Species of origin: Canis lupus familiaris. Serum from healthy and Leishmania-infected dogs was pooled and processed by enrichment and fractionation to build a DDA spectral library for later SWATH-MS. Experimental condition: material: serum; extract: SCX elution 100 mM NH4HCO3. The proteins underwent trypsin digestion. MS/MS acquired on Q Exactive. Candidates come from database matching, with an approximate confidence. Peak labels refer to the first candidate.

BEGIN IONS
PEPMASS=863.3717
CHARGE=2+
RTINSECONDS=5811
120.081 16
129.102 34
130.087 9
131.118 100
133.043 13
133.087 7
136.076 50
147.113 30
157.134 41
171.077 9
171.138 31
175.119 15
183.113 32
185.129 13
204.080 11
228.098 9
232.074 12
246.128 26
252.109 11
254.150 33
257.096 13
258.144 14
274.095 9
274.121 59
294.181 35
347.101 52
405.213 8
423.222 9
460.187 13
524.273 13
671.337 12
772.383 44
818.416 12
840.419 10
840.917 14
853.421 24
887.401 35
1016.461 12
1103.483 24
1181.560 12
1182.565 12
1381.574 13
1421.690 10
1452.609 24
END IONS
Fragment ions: 147.11: y1, 294.18: y2, 423.22: y3, 524.27: y4, 671.34: y5, 772.38: y6, 887.40: y7, 1016.46: y8, 1103.48: y9, 1381.57: y11, 1452.61: y12, 274.12: b2, 460.19: b4, 129.10: y1-H2O, 130.09: y1-NH3, 405.21: y3-H2O, 246.13: a2, 204.08: internal C(cam)A-CO, 232.07: internal C(cam)A, 347.10: internal C(cam)AD, 120.08: Imm-F, 133.04: Imm-C(cam), 136.08: Imm-Y
Possible peptides:
1) LC(cam)ADYSEN(deam)TFTEFK - firm
Chemical formula: C76H108N16O28S
Theoretical neutral mass: 1724.7240 Da
Explained intensity: 56%
Bonds covered: 12 of 13
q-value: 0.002
Protein match: Vitamin D-binding protein (GC, A0A8P0TJY2)
Position in protein: 423-436
Species: Canis lupus